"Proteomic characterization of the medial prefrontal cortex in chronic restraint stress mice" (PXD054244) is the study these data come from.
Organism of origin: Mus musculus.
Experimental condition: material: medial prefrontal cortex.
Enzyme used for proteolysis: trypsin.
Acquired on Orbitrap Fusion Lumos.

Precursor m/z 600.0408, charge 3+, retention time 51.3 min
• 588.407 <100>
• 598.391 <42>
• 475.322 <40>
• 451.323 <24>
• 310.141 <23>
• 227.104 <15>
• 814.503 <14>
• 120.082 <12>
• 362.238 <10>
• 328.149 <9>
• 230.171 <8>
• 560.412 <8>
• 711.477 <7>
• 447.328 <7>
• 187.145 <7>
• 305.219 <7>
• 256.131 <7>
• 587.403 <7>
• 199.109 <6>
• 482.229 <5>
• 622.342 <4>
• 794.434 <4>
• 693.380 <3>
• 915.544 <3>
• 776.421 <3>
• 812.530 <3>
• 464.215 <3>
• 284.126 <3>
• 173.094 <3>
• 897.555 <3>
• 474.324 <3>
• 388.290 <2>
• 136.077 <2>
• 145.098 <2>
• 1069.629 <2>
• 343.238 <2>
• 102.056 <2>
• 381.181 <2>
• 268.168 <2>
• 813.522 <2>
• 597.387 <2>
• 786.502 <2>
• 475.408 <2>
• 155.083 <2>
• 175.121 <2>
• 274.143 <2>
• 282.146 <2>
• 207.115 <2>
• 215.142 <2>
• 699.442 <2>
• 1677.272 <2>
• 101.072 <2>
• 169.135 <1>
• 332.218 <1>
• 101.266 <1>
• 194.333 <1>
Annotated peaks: y1 at 451.323; y2 at 598.391; y3 at 711.477; y4 at 812.530; b1 at 362.238; b2 at 475.322; b3 at 588.407; b5 at 814.503; b6 at 915.544; b8-H2O at 1069.629; a2 at 447.328; a3 at 560.412; internal TA-CO at 145.098; internal TA-H2O at 155.083; internal TA at 173.094; internal PE-CO at 199.109; internal PE at 227.104; internal TAT-H2O at 256.131; internal TAT at 274.143; Imm-E at 102.056; Imm-F at 120.082; tag ion at 305.219
Likeliest peptide: [TMTpro]-GIIPETATLFK[TMTpro]
Posterior probability: 99%
Runners-up: none
Formula: C72[13C]14H142N14[15N]4O22
Calculated mass: 1797.0897 Da
Intensity explained: 73%
Protein match: Phosphatidylinositol 3-kinase catalytic subunit type 3 (Pik3c3, Q6PF93)
Location: 603-613
Species: Mus musculus